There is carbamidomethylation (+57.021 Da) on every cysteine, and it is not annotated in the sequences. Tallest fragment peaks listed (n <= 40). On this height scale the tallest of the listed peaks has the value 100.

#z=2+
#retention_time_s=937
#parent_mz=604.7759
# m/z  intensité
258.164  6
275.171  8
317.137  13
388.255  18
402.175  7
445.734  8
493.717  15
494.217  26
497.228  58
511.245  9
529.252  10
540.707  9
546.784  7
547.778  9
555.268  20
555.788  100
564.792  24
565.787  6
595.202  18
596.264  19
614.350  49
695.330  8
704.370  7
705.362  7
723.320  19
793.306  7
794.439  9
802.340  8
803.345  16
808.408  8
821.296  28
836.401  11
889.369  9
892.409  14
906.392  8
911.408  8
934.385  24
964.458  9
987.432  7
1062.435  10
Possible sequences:
#1 RCPT[+79.9663]PEIQK (99%)
Monoisotopic mass: 1207.5421 Da
Explained intensity: 63%
Bonds covered: 5 of 8
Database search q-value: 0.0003
Protein match: Ubiquitin carboxyl-terminal hydrolase 8 (USP8, P40818)
Location: 574-582
Stretches of unproven order: R1-C2, P3-T4, P5-E6
Fragment matches:
275.171	y2
317.137	b2
388.255	y3
497.228	b4-H3PO4
555.788	precursor-H3PO4++
595.202	b4
596.264	precursor-NH3++
614.350	y5
723.320	b6-H3PO4
793.306	a6
794.439	y7-H3PO4
821.296	b6
836.401	b7-H3PO4
892.409	y7
934.385	b7
964.458	b8-H3PO4
1062.435	b8

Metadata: The sample under study is from Homo sapiens. The protease used was trypsin. Data were collected on autoflex.